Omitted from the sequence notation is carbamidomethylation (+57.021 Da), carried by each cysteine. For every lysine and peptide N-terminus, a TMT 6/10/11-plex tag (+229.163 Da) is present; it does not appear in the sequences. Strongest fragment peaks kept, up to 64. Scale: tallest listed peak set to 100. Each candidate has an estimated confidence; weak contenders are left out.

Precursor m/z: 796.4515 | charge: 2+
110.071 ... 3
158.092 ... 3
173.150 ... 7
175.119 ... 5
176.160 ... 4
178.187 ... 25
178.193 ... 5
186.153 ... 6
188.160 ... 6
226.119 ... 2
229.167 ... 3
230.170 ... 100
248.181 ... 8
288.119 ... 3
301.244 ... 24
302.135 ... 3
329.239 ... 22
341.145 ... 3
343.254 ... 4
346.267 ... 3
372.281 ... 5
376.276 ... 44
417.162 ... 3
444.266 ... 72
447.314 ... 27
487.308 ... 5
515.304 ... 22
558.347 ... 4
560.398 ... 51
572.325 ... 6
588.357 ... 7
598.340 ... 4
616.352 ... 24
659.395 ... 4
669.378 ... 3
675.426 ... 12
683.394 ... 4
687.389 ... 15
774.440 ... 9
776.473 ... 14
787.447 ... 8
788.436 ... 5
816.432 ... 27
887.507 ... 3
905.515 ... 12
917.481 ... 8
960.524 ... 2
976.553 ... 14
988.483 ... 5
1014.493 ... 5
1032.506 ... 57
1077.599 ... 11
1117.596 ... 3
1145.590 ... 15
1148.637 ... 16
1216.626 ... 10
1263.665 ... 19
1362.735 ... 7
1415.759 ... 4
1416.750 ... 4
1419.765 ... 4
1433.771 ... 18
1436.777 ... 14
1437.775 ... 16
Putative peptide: VDATAETDLAK, confident
Mods: only the fixed ones | Chemical formula: C63[13C]8H120N14[15N]2O24 | Explained intensity: 78% | Bond coverage: 10 of 10 | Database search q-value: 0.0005 | Source protein: Protein disulfide-isomerase A4 (PDIA4, P13667) | Protein positions: 235-245 | Protein's organism: Homo sapiens
Fragment ions:
376.276,y1
447.314,y2
560.398,y3
675.426,y4
776.473,y5
905.515,y6
976.553,y7
1077.599,y8
1148.637,y9
1263.665,y10
329.239,b1
444.266,b2
515.304,b3
616.352,b4
687.389,b5
816.432,b6
917.481,b7
1032.506,b8
1145.590,b9
1216.626,b10
887.507,y6-H2O
598.340,b4-H2O
669.378,b5-H2O
1014.493,b8-H2O
301.244,a1
487.308,a3
588.357,a4
659.395,a5
788.436,a6
1117.596,a9
787.447,parent-H2O++
288.119,int(DAT)
302.135,int(TAE)
417.162,int(AETD)
230.170,intact tag

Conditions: Sample origin: Homo sapiens. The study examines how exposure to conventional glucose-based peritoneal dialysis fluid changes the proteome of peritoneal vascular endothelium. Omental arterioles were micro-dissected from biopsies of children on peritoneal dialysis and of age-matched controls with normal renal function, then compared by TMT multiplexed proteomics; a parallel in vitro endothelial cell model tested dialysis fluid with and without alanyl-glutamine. Digest: trypsin. The instrument was Q Exactive, and the fragmentation method was HCD.